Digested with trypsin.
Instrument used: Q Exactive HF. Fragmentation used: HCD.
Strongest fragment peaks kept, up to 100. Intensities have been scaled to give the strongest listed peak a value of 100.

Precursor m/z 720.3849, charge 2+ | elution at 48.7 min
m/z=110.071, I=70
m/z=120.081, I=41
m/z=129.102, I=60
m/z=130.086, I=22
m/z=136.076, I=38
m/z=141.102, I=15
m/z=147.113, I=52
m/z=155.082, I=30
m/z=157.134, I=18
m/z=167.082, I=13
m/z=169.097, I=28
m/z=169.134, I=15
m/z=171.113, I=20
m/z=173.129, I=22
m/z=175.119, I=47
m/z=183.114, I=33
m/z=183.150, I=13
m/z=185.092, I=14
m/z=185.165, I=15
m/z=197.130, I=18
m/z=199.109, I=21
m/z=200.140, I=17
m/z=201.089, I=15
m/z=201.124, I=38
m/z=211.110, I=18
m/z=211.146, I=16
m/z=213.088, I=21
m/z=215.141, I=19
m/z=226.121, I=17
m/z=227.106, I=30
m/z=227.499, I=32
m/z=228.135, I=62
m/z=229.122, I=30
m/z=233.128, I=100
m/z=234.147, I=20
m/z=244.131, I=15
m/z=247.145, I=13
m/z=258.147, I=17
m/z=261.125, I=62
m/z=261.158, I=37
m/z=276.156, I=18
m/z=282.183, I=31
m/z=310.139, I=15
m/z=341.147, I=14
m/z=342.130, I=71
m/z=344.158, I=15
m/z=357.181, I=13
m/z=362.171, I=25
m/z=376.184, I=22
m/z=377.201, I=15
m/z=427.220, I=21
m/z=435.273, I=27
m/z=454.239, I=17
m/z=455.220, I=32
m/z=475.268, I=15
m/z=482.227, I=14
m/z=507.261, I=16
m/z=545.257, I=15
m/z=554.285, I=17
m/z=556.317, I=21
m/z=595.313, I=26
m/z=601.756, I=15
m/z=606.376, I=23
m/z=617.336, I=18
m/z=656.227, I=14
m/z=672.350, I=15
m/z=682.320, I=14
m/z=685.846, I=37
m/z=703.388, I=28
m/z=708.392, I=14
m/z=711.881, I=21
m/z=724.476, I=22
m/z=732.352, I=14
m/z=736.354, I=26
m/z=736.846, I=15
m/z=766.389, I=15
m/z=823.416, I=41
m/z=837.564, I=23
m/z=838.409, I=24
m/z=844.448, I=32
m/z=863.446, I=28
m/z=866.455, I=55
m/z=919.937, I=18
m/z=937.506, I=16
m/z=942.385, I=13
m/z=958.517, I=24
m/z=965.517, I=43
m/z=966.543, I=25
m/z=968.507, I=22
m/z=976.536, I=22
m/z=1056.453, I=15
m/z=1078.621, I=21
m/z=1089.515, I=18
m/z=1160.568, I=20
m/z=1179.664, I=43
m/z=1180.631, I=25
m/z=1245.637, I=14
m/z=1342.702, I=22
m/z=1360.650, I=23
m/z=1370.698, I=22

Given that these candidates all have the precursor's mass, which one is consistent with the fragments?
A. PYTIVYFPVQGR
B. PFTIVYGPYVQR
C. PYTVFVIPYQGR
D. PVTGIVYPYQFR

A. Compare the matched b and y ions: 10 for A, 2 for B, 6 for C and 3 for D.

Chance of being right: 0.99
Marked peaks:
| m/z | ion |
|---|---|
| 120.08 | Imm-F |
| 136.08 | Imm-Y |
| 175.12 | y1 |
| 233.13 | a2 |
| 261.13 | b2 |
| 344.16 | b3-18 |
| 362.17 | b3 |
| 507.26 | int VYFP |
| 556.32 | y5 |
| 703.39 | y6 |
| 711.88 | precursor-17^2 |
| 866.46 | y7 |
| 965.52 | y8 |
| 1078.62 | y9 |
| 1179.66 | y10 |
| 1342.70 | y11 |